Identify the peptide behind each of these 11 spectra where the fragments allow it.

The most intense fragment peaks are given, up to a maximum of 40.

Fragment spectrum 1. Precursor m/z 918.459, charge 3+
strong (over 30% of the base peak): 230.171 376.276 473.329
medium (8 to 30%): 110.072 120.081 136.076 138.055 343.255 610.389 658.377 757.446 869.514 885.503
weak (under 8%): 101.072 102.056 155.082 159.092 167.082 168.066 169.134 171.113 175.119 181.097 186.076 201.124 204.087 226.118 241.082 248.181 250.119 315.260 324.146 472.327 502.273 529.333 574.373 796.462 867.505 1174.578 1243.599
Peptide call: (tmt)-LWEVQC(cam)ES(ph)PTFTVAWHPK(tmt) (high); or (tmt)-LWEVQC(cam)ESPT(ph)FTVAWHPK(tmt) (very low); or (tmt)-LWEVQC(cam)ESPTFT(ph)VAWHPK(tmt) (very low)
Too few site-determining ions to place the modification firmly.
Ion assignments (best match):
mz,ion
101.072,imm(Q)
102.056,imm(E)
110.072,imm(H)
120.081,imm(F)
159.092,imm(W)
171.113,internal VA
201.124,internal TV
230.171,cleaved tag
315.260,a1
324.146,internal WH
343.255,b1
376.276,y1
473.329,y2
529.333,b2
610.389,y3
658.377,b3
757.446,b4
796.462,y4
867.505,y5
885.503,b5
1174.578,b7
1243.599,b8-H3PO4

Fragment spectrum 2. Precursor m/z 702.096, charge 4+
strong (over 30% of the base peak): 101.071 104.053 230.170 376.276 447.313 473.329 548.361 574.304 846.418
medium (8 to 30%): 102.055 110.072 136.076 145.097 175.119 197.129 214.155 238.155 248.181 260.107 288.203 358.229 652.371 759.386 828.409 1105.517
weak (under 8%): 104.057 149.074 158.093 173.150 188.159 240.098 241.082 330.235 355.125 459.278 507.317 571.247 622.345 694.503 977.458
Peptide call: not identified

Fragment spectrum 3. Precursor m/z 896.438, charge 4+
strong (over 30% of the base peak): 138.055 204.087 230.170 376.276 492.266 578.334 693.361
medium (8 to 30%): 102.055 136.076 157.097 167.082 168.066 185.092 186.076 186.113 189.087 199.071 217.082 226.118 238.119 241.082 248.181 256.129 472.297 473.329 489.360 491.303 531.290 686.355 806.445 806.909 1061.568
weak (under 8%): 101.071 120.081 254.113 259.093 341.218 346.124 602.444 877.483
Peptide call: not identified

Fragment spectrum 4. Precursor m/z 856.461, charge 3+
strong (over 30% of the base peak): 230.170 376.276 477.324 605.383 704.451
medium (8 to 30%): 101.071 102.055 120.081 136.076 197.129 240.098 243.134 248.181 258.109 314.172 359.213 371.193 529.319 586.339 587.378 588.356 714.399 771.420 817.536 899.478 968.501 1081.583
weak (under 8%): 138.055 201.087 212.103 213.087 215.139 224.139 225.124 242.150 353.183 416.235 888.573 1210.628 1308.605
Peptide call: (tmt)-EGLGQGQS(ph)LEQLEALVQTK(tmt) isolated at M+1 (high)
Ion assignments:
mz,ion
101.071,imm(Q)
102.055,imm(E)
201.087,internal EA
215.139,internal LE-CO
225.124,internal LE-H2O
230.170,cleaved tag
240.098,internal EQ-H2O
242.150,internal QL
243.134,internal LE
258.109,internal EQ
314.172,internal LEA
353.183,internal LEQ-H2O
359.213,b1
371.193,internal LEQ
376.276,y1
416.235,b2
477.324,y2
529.319,b3
586.339,b4
587.378,y3-H2O
588.356,y3-NH3
605.383,y3
704.451,y4
714.399,b5
771.420,b6
817.536,y5
888.573,y6
899.478,b7
968.501,b8-H3PO4
1081.583,b9-H3PO4
1210.628,b10-H3PO4
1308.605,b10

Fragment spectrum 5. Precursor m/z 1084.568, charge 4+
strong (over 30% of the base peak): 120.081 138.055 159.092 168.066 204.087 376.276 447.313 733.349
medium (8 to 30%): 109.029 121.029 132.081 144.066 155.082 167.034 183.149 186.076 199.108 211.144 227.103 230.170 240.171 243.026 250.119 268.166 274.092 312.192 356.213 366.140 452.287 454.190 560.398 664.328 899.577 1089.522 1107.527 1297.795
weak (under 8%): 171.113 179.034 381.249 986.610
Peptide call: no confident match

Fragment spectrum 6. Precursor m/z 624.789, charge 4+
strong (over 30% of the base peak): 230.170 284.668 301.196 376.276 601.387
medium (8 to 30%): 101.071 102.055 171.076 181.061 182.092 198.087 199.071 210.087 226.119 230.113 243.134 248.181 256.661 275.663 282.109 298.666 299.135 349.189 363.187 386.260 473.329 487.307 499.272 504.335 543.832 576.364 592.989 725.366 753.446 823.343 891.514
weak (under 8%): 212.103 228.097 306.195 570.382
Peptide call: none found

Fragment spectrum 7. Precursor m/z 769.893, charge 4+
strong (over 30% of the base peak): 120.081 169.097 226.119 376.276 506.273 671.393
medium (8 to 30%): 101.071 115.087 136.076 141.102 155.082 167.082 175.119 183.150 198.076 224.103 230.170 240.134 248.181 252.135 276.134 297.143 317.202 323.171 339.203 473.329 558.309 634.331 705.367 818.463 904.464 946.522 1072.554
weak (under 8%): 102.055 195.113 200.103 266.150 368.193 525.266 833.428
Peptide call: no confident match

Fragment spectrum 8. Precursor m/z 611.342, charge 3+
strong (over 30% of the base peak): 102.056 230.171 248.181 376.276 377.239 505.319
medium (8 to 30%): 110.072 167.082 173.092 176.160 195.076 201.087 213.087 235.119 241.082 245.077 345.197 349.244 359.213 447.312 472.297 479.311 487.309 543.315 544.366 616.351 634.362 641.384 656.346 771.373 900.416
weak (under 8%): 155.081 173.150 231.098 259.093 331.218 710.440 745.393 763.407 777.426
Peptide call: no reliable match

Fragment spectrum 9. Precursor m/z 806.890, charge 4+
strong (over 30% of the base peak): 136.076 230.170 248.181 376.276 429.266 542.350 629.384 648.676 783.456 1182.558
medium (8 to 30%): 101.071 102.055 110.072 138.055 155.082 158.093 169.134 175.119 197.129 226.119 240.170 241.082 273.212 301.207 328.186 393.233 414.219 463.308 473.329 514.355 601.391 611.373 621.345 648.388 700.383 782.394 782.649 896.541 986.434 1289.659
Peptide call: none found

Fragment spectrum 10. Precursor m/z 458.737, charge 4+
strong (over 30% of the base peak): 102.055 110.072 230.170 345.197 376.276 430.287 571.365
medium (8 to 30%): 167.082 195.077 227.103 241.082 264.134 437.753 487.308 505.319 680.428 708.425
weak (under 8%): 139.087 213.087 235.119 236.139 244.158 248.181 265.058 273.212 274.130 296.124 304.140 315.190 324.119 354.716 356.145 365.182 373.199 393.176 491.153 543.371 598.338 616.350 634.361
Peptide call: unknown

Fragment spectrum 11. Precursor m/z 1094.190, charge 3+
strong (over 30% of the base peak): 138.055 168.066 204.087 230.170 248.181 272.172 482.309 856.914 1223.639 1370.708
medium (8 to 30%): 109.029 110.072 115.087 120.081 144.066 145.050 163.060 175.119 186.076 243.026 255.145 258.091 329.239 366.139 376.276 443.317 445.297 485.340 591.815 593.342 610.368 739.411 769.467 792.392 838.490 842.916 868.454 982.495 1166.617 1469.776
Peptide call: unidentified

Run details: The sample was taken from Homo sapiens. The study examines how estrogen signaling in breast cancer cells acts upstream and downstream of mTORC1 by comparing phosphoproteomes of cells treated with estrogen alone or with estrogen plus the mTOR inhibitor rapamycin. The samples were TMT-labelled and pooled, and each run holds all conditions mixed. Cells digested with trypsin, TMT-labelled, phosphopeptide-enriched and fractionated; LC-MS/MS on a Q Exactive. Instrument = Q Exactive.